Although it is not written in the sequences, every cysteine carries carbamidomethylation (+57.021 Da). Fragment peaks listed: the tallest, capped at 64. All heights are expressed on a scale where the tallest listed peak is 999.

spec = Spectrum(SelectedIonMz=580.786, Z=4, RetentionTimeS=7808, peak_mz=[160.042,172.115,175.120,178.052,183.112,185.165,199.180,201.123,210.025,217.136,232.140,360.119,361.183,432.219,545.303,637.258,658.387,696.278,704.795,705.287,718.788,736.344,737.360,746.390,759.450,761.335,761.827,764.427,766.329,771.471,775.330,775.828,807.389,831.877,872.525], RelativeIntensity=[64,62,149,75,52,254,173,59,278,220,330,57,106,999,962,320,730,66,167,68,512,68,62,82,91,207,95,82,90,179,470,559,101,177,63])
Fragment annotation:
175.120: y1 +R
232.140: y2 +G
361.183: y3 +E
432.219: y4 +A
545.303: y5 +L
658.387: y6 +L
771.471: y7 +I
637.258: b12++
718.788: b13++ +Y
775.330: b14++ +L
831.877: b15++ +I
766.329: b14-H2O++
775.828: b14++ isotope
Best hit: TGKDGFDAHNDDYLILLAEGR
Estimated confidence: fairly confident
Mods: none
Elemental formula: C101H154N28O35
Bond coverage: 9 of 20
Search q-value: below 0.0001
Observed mass: 2319.115 Da

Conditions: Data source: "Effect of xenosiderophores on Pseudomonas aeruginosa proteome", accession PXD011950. Taxonomy: Pseudomonas aeruginosa PAO1. Sample details: strain: PAO1; material: cell lysate; medium: iron-starvation medium. Enzyme used for proteolysis: trypsin. The instrument in this experiment was Q Exactive.